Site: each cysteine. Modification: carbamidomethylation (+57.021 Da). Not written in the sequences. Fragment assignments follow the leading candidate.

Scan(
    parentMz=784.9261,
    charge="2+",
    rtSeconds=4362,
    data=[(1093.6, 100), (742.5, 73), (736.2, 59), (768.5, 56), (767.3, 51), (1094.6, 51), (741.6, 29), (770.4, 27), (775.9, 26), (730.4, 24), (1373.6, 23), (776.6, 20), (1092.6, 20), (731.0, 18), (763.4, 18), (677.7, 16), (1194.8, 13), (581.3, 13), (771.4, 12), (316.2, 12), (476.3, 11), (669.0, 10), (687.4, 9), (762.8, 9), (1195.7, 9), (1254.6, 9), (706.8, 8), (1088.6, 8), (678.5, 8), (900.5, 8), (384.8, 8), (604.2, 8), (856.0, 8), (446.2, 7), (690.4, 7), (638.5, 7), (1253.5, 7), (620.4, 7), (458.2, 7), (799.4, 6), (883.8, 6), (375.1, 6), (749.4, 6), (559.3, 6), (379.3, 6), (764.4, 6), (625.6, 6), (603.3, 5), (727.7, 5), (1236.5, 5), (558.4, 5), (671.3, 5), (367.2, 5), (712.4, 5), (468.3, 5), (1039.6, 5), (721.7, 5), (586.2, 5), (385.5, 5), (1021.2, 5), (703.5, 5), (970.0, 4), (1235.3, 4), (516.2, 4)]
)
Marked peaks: 316.2: y2 | 375.1: b3 | 458.2: b4-H2O | 476.3: b4 | 638.5: y5-H2O | 669.0: y11-H2O^2+ | 770.4: y6 | 771.4: y6 13C | 775.9: precursor-H2O^2+ | 799.4: b7 | 1093.6: y9 | 1094.6: y9 13C | 1194.8: y10 | 1195.7: y10 13C | 1236.5: b11-NH3 | 1253.5: b11
Ranked matches:
1. VDCTPLLNQLVYK[Label:13C(6)] (prob. 0.99)
Modifications: a heavy SILAC label on K13; Chemical formula: C64[13C]6H115N17O21S; Backbone bonds with an ion: 4 of 12; Observed mass: 1567.838 Da

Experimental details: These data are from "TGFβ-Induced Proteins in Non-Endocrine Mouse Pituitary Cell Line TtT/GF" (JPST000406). Species: Mus musculus. Experimental condition: strain: TtT/GF; material: cultured cells; silac mix: vehicle (light) and TGFβ (heavy); fraction: fraction 6. Peptides were generated by digestion with trypsin. Mass spectrometer: LTQ Orbitrap. Low-resolution MS/MS; allow 0.5 m/z on fragment masses.